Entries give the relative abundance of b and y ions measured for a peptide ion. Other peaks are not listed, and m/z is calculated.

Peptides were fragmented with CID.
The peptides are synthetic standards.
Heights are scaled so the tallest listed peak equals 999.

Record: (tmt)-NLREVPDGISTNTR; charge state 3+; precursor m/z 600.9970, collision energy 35
> 307.203 40 = b3++
> 344.213 10 = b1+
> 371.724 90 = b4++
> 421.258 40 = b5++
> 457.297 20 = b2+
> 469.785 10 = b6++
> 480.741 30 = y9++
> 491.257 80 = y4+
> 527.298 999 = b7++
> 555.809 50 = b8++
> 578.289 60 = y5+
> 612.351 40 = b9++
> 655.867 30 = b10++
> 691.373 10 = y6+
> 706.391 10 = b11++
> 748.395 420 = y7+
> 763.412 80 = b12++
> 813.936 40 = b13++
> 841.509 20 = b5+
> 863.422 20 = y8+
> 960.474 70 = y9+
> 1059.543 20 = y10+

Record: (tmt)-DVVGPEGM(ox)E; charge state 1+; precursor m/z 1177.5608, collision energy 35
> 345.197 190 = b1+
> 352.117 20 = y3+
> 444.266 350 = b2+
> 543.334 999 = b3+
> 578.213 60 = y5+
> 600.355 430 = b4+
> 635.234 250 = y6+
> 697.408 70 = b5+
> 734.303 170 = y7+
> 826.451 819 = b6+
> 833.371 110 = y8+
> 883.472 310 = b7+
> 1030.508 470 = b8+

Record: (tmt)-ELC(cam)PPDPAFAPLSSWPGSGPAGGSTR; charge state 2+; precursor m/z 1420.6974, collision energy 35
> 472.297 60 = b2+
> 632.328 250 = b3+
> 645.331 20 = y7+
> 702.353 30 = y8+
> 729.380 20 = b4+
> 846.406 20 = y10+
> 941.460 909 = b6+
> 943.459 300 = y11+
> 1105.037 230 = y23++
> 1109.550 40 = b8+
> 1129.538 60 = y12+
> 1216.571 50 = y13+
> 1256.618 70 = b9+
> 1303.603 70 = y14+
> 1327.655 130 = b10+
> 1513.739 290 = y16+
> 1537.792 20 = b12+
> 1584.776 130 = y17+
> 1624.824 10 = b13+
> 1711.856 10 = b14+
> 1731.845 50 = y18+
> 1897.936 50 = b15+
> 1899.935 999 = y20+

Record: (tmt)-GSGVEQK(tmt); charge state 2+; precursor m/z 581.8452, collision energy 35
> 287.192 100 = b1+
> 366.726 20 = y4++
> 374.224 160 = b2+
> 376.276 430 = y1+
> 395.237 20 = y5++
> 431.245 210 = b3+
> 438.753 20 = y6++
> 504.334 999 = y2+
> 530.314 370 = b4+
> 633.377 340 = y3+
> 659.356 699 = b5+
> 732.445 110 = y4+
> 787.415 230 = b6+
> 789.467 260 = y5+
> 876.499 180 = y6+

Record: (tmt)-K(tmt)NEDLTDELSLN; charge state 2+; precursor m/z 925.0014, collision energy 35
> 580.340 30 = b6++
> 587.428 30 = b1+
> 637.853 999 = b7++
> 702.375 699 = b8++
> 758.917 709 = b9++
> 802.433 679 = b10++
> 830.514 50 = b3+
> 858.975 160 = b11++
> 904.462 10 = y8+
> 945.541 200 = b4+
> 1058.625 50 = b5+
> 1159.672 40 = b6+
> 1274.699 80 = b7+
> 1403.742 40 = b8+
> 1516.826 30 = b9+
> 1603.858 10 = b10+

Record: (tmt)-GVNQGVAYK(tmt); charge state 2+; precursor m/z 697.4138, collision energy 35
> 287.192 240 = b1+
> 376.276 649 = y1+
> 383.737 10 = y5++
> 386.260 330 = b2+
> 447.766 30 = y6++
> 500.303 350 = b3+
> 504.787 30 = y7++
> 539.339 679 = y2+
> 554.322 30 = y8++
> 610.376 999 = y3+
> 628.362 509 = b4+
> 685.383 390 = b5+
> 709.445 170 = y4+
> 766.466 689 = y5+
> 784.451 679 = b6+
> 855.489 619 = b7+
> 894.525 210 = y6+
> 1008.568 569 = y7+
> 1018.552 440 = b8+
> 1107.636 120 = y8+

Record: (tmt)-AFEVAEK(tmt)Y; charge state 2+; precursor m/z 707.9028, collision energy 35
> 301.207 260 = b1+
> 419.747 60 = y5++
> 448.276 200 = b2+
> 539.339 450 = y2+
> 577.318 549 = b3+
> 617.366 999 = b7++
> 668.382 170 = y3+
> 676.387 300 = b4+
> 739.419 330 = y4+
> 747.424 160 = b5+
> 838.487 310 = y5+
> 876.466 230 = b6+
> 967.530 110 = y6+
> 1114.598 110 = y7+

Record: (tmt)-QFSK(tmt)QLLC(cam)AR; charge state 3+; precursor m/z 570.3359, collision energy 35
> 175.119 89 = y1+
> 203.597 15 = y3++
> 246.156 60 = y2+
> 358.229 164 = b1+
> 406.187 134 = y3+
> 475.297 239 = b4++
> 505.297 194 = b2+
> 519.271 388 = y4+
> 539.326 611 = b5++
> 559.339 418 = y7++
> 592.329 30 = b3+
> 595.869 671 = b6++
> 602.855 283 = y8++
> 632.355 89 = y5+
> 652.411 999 = b7++
> 676.390 745 = y9++
> 732.426 626 = b8++
> 760.413 104 = y6+
> 767.944 552 = b9++
> 949.587 30 = b4+
> 1190.730 15 = b6+

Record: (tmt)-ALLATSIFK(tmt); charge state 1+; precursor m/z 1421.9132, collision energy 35
> 414.291 130 = b2+
> 523.344 507 = y2+
> 527.375 434 = b3+
> 598.413 478 = b4+
> 636.428 232 = y3+
> 699.460 507 = b5+
> 723.460 478 = y4+
> 786.492 666 = b6+
> 824.508 478 = y5+
> 895.545 507 = y6+
> 899.576 521 = b7+
> 1008.629 376 = y7+
> 1046.645 999 = b8+
> 1121.713 550 = y8+

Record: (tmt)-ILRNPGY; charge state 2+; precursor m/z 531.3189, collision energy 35
> 182.081 10 = y1+
> 239.103 10 = y2+
> 336.155 160 = y3+
> 343.254 120 = b1+
> 363.745 330 = b4++
> 412.271 30 = b5++
> 440.782 150 = b6++
> 450.198 999 = y4+
> 456.338 110 = b2+
> 606.299 40 = y5+
> 612.439 70 = b3+
> 719.383 190 = y6+
> 726.482 40 = b4+

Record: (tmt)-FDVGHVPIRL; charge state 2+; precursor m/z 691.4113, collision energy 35
> 288.203 20 = y2+
> 367.737 30 = y6++
> 377.239 90 = b1+
> 393.211 80 = b5++
> 442.745 50 = b6++
> 491.271 60 = b7++
> 492.266 999 = b2+
> 498.340 340 = y4+
> 547.813 30 = b8++
> 591.334 120 = b3+
> 597.408 100 = y5+
> 625.864 370 = b9++
> 648.355 110 = b4+
> 734.467 80 = y6+
> 785.414 340 = b5+
> 791.489 200 = y7+
> 884.483 480 = b6+
> 890.557 899 = y8+
> 1005.584 160 = y9+
> 1094.620 40 = b8+

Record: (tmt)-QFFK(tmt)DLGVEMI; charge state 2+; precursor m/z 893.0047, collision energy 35
> 358.229 20 = b1+
> 505.297 60 = b2+
> 562.829 420 = b5++
> 619.371 120 = b6++
> 647.882 290 = b7++
> 652.366 30 = b3+
> 661.359 20 = y6+
> 697.416 310 = b8++
> 714.394 10 = y10++
> 761.937 999 = b9++
> 827.457 509 = b10++
> 1009.624 20 = b4+
> 1124.651 80 = b5+
> 1133.644 20 = y8+
> 1237.734 20 = b6+
> 1280.712 20 = y9+
> 1294.756 20 = b7+
> 1393.824 20 = b8+
> 1427.781 10 = y10+

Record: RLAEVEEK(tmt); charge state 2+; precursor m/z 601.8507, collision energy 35
> 270.192 47 = b2+
> 285.174 24 = b5++
> 341.230 129 = b3+
> 376.276 200 = y1+
> 467.258 71 = y6++
> 470.272 905 = b4+
> 505.318 494 = y2+
> 523.800 999 = y7++
> 569.341 599 = b5+
> 634.361 106 = y3+
> 698.383 153 = b6+
> 733.429 165 = y4+
> 827.426 129 = b7+
> 862.472 94 = y5+
> 933.509 71 = y6+
> 1046.593 529 = y7+